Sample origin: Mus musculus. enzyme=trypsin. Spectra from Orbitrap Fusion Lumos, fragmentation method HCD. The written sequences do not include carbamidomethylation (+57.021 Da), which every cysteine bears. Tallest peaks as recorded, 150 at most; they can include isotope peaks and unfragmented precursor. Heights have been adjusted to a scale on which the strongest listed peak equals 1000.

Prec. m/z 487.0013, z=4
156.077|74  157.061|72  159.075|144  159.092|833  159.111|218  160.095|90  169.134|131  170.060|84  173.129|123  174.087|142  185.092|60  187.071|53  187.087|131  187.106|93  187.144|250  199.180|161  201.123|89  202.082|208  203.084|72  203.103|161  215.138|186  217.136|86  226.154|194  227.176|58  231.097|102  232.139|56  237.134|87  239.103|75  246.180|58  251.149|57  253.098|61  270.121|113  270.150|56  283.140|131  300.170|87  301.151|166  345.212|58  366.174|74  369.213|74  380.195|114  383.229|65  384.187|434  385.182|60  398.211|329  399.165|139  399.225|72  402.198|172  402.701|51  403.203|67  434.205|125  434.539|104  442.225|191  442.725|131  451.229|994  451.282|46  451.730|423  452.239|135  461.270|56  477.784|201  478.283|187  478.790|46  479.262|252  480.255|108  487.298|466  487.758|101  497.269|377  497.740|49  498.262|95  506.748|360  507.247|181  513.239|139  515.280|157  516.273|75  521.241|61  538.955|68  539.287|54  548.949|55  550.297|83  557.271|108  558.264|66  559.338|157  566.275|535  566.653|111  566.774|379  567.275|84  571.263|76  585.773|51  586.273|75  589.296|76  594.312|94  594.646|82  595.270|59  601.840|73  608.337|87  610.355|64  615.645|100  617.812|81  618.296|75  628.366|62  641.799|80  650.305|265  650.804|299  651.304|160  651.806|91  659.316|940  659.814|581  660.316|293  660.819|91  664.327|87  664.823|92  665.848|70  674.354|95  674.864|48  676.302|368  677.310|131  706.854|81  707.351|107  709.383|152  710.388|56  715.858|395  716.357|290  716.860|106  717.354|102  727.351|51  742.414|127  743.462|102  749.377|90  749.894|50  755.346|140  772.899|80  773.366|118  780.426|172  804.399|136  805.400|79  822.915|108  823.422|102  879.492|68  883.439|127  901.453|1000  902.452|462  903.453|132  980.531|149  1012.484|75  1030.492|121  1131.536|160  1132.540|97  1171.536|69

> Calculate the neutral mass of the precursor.
1943.976 Da. Working: subtract the proton mass 1.00728 from the m/z, then multiply by 4.

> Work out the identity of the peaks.
398.21  y4
513.24  y5
676.30  y6
804.40  y7
901.45  y8
451.23  y8++
1030.49  y9
1131.54  y10
566.28  y10++
659.32  y11++
715.86  y12++
822.92  y14++
548.95  y14+++
202.08  b2
301.15  b3
402.20  b4
515.28  b5
628.37  b6
883.44  y8-H2O
442.23  y8-H2O++
1012.48  y9-H2O
506.75  y9-H2O++
557.27  y10-H2O++
650.31  y11-H2O++
650.80  y11-NH3++
706.85  y12-H2O++
707.35  y12-NH3++
283.14  b3-H2O
384.19  b4-H2O
497.27  b5-H2O
498.26  b5-NH3
610.36  b6-H2O
174.09  a2
159.11  int. SV-CO
173.13  int. VT-CO
187.11  int. SV
187.14  int. TL-CO
199.18  int. LI-CO
201.12  int. VT
203.10  int. TE-CO
215.14  int. TL
226.15  int. PK
227.18  int. LI
231.10  int. TE
300.17  int. IW
159.09  imm(W)
160.10  imm(W) iso1
203.08  b2 iso1
403.20  b4 iso1
442.73  y8-H2O++ iso1
451.73  y8++ iso1
507.25  y9-H2O++ iso1
566.77  y10++ iso1
567.28  y10++ iso2
651.30  y11-NH3++ iso1
651.81  y11-NH3++ iso2
659.81  y11++ iso1
660.32  y11++ iso2
660.82  y11++ iso3
677.31  y6 iso1
716.36  y12++ iso1
716.86  y12++ iso2
805.40  y7 iso1
823.42  y14++ iso1
902.45  y8 iso1
903.45  y8 iso2
1132.54  y10 iso1

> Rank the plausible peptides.
NSVTLIWTEPKYDGGHK, 99%

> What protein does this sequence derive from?
Titin (Ttn, A2ASS6), residues 22077 to 22093.